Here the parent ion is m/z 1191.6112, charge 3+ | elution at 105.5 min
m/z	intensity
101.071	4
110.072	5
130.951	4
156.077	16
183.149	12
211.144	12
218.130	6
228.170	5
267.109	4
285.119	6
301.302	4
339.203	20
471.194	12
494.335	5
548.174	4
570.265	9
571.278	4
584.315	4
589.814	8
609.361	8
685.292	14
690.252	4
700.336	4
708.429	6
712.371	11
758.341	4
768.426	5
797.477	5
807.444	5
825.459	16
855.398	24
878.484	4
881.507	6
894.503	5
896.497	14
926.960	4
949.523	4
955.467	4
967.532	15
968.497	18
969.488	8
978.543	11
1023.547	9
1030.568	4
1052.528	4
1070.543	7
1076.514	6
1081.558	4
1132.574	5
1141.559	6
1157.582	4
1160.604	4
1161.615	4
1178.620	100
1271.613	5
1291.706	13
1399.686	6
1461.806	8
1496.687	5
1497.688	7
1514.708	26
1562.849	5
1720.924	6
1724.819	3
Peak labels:
m/z 156.077: y1
m/z 285.119: y2
m/z 471.194: y3
m/z 570.265: y4
m/z 685.292: y5
m/z 855.398: y7
m/z 968.497: y8
m/z 1081.558: y9
m/z 1178.620: y10
m/z 589.814: y10^2+
m/z 1291.706: y11
m/z 1461.806: y13
m/z 1562.849: y14
m/z 1720.924: y16
m/z 584.315: b5
m/z 712.371: b6
m/z 825.459: b7
m/z 896.497: b8
m/z 967.532: b9
m/z 1070.543: b10
m/z 1157.582: b11
m/z 1271.613: b12
m/z 1399.686: b13
m/z 700.336: b13^2+
m/z 1514.708: b14
m/z 1724.819: b16
m/z 926.960: b17^2+
m/z 955.467: b18^2+
m/z 1141.559: b22^2+
m/z 267.109: y2-18
m/z 1160.604: y10-18
m/z 807.444: b7-18
m/z 878.484: b8-18
m/z 949.523: b9-18
m/z 1052.528: b10-18
m/z 1496.687: b14-18
m/z 1497.688: b14-17
m/z 1076.514: b21-17^2+
m/z 1132.574: b22-18^2+
m/z 183.149: int PL-28
m/z 211.144: int PL
m/z 339.203: int PLQ
m/z 494.335: int PLLGI
m/z 609.361: int PLLGID
m/z 101.071: Imm-Q
m/z 110.072: Imm-H
m/z 1161.615: y10-18 isotope
Peptide call: EQGRLQIAACSNQDPLQGTTGLIPLLGIDVWEH
Est. probability: 99%
Formula: C156H250N44O50S
Theoretical neutral mass: 3571.8093 Da
Error: +0.7 ppm
Explained intensity: 84%
Bonds covered: 25 of 32
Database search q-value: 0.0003
Protein: Superoxide dismutase [Mn], mitochondrial (Sod2, P09671)
Location: 155-187
Protein's organism: Mus musculus
Specificity: one end was not made by the enzyme
Residues whose order the peaks leave open: E1-L5, P15-L16, G21-L22, G27-I28

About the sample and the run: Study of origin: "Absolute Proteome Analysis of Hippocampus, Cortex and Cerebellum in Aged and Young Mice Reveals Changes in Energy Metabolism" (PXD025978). The material is from Mus musculus. Proteins were subjected to digestion with trypsin. Spectra were acquired by HCD fragmentation; the instrument was Q Exactive HF.